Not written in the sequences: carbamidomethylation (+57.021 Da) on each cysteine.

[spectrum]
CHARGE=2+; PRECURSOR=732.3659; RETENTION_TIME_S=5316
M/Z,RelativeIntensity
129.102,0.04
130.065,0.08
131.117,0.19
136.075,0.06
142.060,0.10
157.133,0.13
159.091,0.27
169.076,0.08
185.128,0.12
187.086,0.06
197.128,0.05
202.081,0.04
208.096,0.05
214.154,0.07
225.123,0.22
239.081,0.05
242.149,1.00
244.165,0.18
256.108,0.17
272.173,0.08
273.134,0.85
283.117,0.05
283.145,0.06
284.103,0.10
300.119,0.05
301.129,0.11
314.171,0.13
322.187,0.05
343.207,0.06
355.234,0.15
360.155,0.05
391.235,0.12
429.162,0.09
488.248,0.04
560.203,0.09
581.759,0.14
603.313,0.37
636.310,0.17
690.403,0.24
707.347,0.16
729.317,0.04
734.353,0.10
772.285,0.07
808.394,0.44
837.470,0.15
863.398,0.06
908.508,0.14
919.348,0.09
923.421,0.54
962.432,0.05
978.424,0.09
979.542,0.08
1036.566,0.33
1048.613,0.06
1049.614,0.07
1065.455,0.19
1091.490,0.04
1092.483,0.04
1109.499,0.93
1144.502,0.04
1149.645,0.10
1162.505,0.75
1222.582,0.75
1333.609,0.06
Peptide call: LQIWDTAGQERF
Confidence in the match: uncertain
Close rivals: LQLWDTAGQERF, uncertain
Observed mass: 1462.717 Da
Ions assigned (top candidate): 322.187 [y2] | 636.310 [y5] | 707.347 [y6] | 808.394 [y7] | 923.421 [y8] | 1109.499 [y9] | 1222.582 [y10] | 242.149 [b2] | 355.234 [b3] | 1091.490 [y9-18] | 1092.483 [y9-17] | 1333.609 [y11-17] | 225.123 [b2-17] | 214.154 [a2] | 159.091 [W immonium]

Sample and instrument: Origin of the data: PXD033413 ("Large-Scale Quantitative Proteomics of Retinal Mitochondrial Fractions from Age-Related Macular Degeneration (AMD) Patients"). Biological source: Homo sapiens. Recorded for this sample: material: retinal pigment epithelium, organelle-enriched fraction; clinical group: early AMD (Minnesota Grading System stage 2). Proteins were proteolysed with trypsin. Instrument for these spectra: Orbitrap Fusion Lumos.